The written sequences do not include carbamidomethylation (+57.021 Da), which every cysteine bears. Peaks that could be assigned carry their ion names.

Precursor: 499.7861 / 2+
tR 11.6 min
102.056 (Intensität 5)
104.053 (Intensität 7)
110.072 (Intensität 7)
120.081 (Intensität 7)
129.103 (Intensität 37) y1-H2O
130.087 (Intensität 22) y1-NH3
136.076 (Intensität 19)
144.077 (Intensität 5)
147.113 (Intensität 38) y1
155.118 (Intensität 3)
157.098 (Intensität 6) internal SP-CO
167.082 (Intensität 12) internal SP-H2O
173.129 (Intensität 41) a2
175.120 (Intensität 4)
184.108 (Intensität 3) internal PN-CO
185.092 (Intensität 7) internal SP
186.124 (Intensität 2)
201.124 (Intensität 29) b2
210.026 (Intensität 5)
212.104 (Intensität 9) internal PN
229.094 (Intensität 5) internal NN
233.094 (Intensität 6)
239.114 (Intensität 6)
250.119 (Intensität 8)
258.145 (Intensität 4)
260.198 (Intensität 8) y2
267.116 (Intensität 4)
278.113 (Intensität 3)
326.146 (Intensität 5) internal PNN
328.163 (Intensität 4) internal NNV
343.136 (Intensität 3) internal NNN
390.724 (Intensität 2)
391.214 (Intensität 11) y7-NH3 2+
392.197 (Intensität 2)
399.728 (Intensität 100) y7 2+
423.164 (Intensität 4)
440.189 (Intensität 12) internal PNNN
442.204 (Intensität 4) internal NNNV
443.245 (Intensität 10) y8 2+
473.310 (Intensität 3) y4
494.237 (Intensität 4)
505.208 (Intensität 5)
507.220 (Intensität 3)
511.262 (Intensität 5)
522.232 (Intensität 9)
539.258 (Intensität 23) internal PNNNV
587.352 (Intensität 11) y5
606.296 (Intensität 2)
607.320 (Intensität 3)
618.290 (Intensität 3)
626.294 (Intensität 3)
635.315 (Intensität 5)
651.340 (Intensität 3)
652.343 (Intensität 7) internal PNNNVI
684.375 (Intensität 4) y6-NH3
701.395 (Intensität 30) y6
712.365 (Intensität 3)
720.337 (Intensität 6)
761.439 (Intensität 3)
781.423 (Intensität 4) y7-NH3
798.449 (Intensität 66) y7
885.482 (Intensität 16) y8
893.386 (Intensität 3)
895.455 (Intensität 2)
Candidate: ISPNNNVIK
Confidence: near certain, 99%
Modified residues: none
Molecular formula: C43H75N13O14
Monoisotopic mass: 997.5556 Da
Precursor mass error: +2.0 ppm
Explained intensity: 76%
Backbone bonds with an ion: 7 of 8
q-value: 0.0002
Species: Plasmodium falciparum
Precursor neutral mass: 997.558 Da
Stretches of unproven order: N6-V7

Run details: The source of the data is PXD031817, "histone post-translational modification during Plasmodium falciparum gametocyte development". The sample was taken from Plasmodium falciparum 3D7. Conditions of this sample: strain: 3D7; material: gametocytes; extract: acid-extracted histones, in-gel digest. The protein sample was treated with trypsin for digestion. MS used: Q Exactive Plus.